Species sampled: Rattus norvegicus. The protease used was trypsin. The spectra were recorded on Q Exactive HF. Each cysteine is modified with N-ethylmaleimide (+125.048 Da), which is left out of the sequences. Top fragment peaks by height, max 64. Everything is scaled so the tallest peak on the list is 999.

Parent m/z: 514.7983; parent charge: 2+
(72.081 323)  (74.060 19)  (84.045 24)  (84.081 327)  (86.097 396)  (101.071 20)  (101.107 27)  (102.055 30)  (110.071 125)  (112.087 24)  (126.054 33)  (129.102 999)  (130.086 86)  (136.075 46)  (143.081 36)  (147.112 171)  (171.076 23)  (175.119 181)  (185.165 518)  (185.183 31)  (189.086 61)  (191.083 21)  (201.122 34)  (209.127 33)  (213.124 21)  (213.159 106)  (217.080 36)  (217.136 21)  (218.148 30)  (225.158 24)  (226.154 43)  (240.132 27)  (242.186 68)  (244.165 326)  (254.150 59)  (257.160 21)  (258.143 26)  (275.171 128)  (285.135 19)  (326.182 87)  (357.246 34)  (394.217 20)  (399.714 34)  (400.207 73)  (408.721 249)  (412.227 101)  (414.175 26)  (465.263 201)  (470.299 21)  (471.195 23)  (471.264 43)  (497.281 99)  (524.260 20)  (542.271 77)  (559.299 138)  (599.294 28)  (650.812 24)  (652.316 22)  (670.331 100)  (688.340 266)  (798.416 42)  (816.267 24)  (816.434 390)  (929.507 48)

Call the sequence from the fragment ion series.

Precursor (2+) at m/z 514.7983: neutral mass 1027.582 Da.

Take water plus a proton (19.018) as the start and read the y series from the C-terminus:
y1 147.112: +128.094 = K
y2 218.148: +71.036 = A
y3 275.171: +57.023 = G
y4 412.227: +137.056 = H
y5 559.299: +147.072 = F
y6 688.340: +129.041 = E
y7 816.434: +128.094 = K
From the last y ion up to MH+: 212.16 = perhaps L/I + V (order unknown)

b series read N-terminus first; origin at a proton (1.007):
b2 213.159: +212.152 = perhaps L/I + V (order unknown)
b4 470.299: +257.140 = perhaps E + K, or R + T (order unknown)

The steps fix [gap 212.152]KEFHGAK, where a mass stands for residues that they leave open.

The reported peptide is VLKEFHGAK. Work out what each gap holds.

VL accounts for the 212.152 gap (calc. 212.152).
Peptide mass: 1027.581 Da (calculated).

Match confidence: confident, 99%
Assigned peaks: 72.081 -> V immonium, 84.045 -> E-H2O immonium, 84.081 -> K-NH3 immonium, 86.097 -> L/I immonium, 101.107 -> K immonium, 102.055 -> E immonium, 110.071 -> H immonium, 129.102 -> y1-H2O, 130.086 -> y1-NH3, 147.112 -> y1, 185.165 -> a2, 201.122 -> y2-NH3, 213.159 -> b2, 218.148 -> y2, 242.186 -> LK internal, 257.160 -> y3-H2O, 258.143 -> y3-NH3, 275.171 -> y3, 285.135 -> FH internal, 394.217 -> y4-H2O, 399.714 -> y7-H2O++, 400.207 -> y7-NH3++, 408.721 -> y7++, 412.227 -> y4, 414.175 -> EFH internal, 465.263 -> y8++, 470.299 -> b4, 471.195 -> EFHG internal, 542.271 -> y5-NH3, 559.299 -> y5, 670.331 -> y6-H2O, 688.340 -> y6, 798.416 -> y7-H2O, 816.434 -> y7